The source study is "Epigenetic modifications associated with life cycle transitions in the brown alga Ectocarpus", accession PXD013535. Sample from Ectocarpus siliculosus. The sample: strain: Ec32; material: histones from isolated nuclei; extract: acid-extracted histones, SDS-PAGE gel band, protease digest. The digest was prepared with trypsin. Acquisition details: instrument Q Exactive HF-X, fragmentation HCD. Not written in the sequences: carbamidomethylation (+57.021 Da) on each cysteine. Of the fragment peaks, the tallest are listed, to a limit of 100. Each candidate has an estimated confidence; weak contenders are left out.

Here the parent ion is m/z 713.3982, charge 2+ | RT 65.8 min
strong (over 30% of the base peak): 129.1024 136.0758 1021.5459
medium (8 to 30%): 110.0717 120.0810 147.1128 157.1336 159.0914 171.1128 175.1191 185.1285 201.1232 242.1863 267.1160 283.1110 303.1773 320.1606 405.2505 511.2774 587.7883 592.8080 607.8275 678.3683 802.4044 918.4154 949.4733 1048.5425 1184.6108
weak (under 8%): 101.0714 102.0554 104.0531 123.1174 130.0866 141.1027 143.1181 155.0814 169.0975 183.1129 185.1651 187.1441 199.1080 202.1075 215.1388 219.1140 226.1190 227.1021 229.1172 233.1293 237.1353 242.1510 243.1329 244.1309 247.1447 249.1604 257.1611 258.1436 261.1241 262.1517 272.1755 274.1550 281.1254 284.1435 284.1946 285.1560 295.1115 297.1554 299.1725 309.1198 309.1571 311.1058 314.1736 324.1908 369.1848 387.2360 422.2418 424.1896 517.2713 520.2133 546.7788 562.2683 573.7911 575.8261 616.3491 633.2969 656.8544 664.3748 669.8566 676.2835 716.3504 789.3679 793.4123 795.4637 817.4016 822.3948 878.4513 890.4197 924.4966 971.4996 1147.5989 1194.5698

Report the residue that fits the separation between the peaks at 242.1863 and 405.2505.
Between the peaks lies a gap of 163.0642, matching tyrosine (Y), for which the residue mass is 163.0633.

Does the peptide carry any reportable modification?
The answer is no.

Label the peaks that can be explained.
175.1191 (y1 +R) | 924.4966 (y7) | 1021.5459 (y8 +P) | 511.2774 (y8²⁺) | 1184.6108 (y9 +Y) | 592.8080 (y9²⁺) | 656.8544 (y10²⁺ +K) | 242.1863 (b2 +IK) | 405.2505 (b3 +Y) | 387.2360 (b3-H2O) | 102.0554 (imm E) | 120.0810 (imm F) | 136.0758 (imm Y)

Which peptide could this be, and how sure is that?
{"IKYPENFFVLR": "99%"}
Likely co-fragmented peptide: TPWLDDKHVVFGEVVDGAR/3 at m/z 714.03, with 199.1080 (b2) | 303.1773 (y3) | 517.2713 (y5) | 802.4044 (y8) | 949.4733 (y9) | 1048.5425 (y10)